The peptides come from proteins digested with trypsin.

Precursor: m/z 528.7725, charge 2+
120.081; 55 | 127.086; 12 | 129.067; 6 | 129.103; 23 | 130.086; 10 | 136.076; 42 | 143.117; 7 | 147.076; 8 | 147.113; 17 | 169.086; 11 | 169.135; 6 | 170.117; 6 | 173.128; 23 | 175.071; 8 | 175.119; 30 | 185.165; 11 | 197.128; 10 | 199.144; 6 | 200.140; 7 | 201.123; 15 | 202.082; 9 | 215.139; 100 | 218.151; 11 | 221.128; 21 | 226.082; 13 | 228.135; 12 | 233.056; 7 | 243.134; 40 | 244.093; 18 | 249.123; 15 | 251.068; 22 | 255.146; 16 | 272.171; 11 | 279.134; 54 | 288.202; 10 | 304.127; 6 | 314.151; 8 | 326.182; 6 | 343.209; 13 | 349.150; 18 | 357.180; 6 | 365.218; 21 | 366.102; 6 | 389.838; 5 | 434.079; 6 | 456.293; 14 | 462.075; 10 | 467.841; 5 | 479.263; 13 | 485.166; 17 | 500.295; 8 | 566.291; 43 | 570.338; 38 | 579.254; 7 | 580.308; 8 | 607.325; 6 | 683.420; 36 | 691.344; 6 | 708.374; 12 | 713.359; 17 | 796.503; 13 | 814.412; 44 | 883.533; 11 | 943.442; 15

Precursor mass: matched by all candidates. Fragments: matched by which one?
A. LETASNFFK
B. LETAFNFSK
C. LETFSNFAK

Candidate C. Matching the b and y ions to the spectrum gives 6 for A, 6 for B and 10 for C.

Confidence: 0.99
Labelled peaks: 147.113 is y1, 218.151 is y2, 365.218 is y3, 479.263 is y4, 566.291 is y5, 713.359 is y6, 357.180 is y6^2, 814.412 is y7, 943.442 is y8, 243.134 is b2, 129.103 is y1-18, 130.086 is y1-17, 200.140 is y2-18, 201.123 is y2-17, 215.139 is a2, 349.150 is int. FSN, 120.081 is Imm-F